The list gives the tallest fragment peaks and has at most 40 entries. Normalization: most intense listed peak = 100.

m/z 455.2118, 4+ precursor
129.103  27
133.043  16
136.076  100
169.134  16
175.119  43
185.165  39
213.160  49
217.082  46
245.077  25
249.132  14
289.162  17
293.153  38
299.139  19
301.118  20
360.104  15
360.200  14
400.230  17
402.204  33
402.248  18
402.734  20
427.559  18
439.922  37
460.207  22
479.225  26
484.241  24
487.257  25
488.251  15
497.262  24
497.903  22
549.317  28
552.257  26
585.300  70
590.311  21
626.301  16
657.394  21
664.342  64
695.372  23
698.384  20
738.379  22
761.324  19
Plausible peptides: {"[Carbamidomethyl]-YYLHSAEEAAEHNAR": "45%", "YYLH[Carbamidomethyl]SAEEAAEHNAR": "20%", "none of these": "35%"}
Interpreted peaks (top candidate): 175.119 y(1), 360.200 y(3), 497.262 y(4), 249.132 y(4)^2, 626.301 y(5), 479.225 b(3)-H2O, 136.076 immonium Y

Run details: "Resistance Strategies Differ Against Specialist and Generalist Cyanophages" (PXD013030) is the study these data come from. Sample conditions: organism: Synechococcus; treatment: cyanophage infection. The digesting enzyme was trypsin. The measurements used Q Exactive as the mass spectrometer and HCD for fragmentation.